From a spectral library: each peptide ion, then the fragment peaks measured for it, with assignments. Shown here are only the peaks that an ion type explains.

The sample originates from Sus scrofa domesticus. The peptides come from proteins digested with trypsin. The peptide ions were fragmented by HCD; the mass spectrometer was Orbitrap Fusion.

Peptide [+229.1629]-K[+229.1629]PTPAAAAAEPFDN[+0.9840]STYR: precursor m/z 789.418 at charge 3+
120.081 16 imm(F)
175.119 51 y1
230.170 99 cleaved tag
393.267 27 b3++
477.312 60 b5++
512.831 100 b6++
526.261 38 y4
548.349 98 b7++
583.867 78 b8++
587.426 35 b1
610.374 17 b9-H2O++
619.385 26 b9++
641.287 35 y5
683.907 17 b10++
756.313 15 y6
903.379 15 y7
1000.432 81 y8
1200.510 19 y10
Probability: 99%